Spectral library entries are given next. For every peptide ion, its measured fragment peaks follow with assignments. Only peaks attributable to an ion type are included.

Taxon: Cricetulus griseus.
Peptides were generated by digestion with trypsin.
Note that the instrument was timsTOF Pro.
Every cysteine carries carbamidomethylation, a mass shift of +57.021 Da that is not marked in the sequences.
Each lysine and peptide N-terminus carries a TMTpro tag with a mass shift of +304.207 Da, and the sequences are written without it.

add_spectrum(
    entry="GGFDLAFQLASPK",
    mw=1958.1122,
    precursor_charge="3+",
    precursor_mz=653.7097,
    mzs=np.array([120.082, 305.215, 391.260, 451.321, 538.329, 548.374, 566.326, 635.403, 681.352, 706.439, 766.443, 794.436, 837.479, 865.475, 1012.536, 1140.607]),
    intensities=np.array([999, 41, 23, 94, 16, 198, 50, 85, 438, 96, 28, 142, 36, 314, 49, 17]),
    annotation=["immonium F", "cleaved tag", "a2", "y1", "a3", "y2", "b3", "y3", "b4", "y4", "a5", "b5", "a6", "b6", "b7", "b8"]
)
Estimated confidence: secure

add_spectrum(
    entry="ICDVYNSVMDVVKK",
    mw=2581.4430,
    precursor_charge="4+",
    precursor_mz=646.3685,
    mzs=np.array([136.077, 390.303, 418.302, 442.315, 451.323, 550.333, 693.354, 757.460, 764.434, 792.421, 883.618, 927.496, 955.499, 1081.754, 1196.789, 1327.830]),
    intensities=np.array([999, 27, 149, 44, 153, 68, 802, 57, 86, 396, 26, 31, 64, 49, 103, 210]),
    annotation=["immonium Y", "a1", "b1", "y2²⁺", "y1", "a2", "b3", "y8²⁺", "a4", "b4", "y2", "a5", "b5", "y4", "y5", "y6"]
)
Estimated confidence: secure

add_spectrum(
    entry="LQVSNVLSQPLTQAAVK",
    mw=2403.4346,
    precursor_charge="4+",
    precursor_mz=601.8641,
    mzs=np.array([101.072, 301.151, 305.213, 390.303, 418.297, 440.251, 451.320, 511.289, 518.362, 546.356, 550.387, 617.432, 621.423, 628.398, 645.424, 692.461, 714.447, 732.456, 803.488, 820.517, 828.486, 846.498, 921.570, 928.546, 945.569, 1131.700]),
    intensities=np.array([94, 49, 88, 89, 385, 83, 513, 109, 71, 999, 410, 71, 426, 80, 438, 374, 323, 301, 56, 152, 141, 724, 130, 25, 209, 33]),
    annotation=["immonium Q", "internal VSN", "cleaved tag", "a1", "b1", "internal QPLT", "y1", "internal PLTQA", "a2", "b2", "y2", "a3", "y3", "b3-NH3", "b3", "y4", "b4-H2O", "b4", "y5-NH3", "y5", "b5-H2O", "b5", "y6", "b6-NH3", "b6", "y8"]
)
Estimated confidence: secure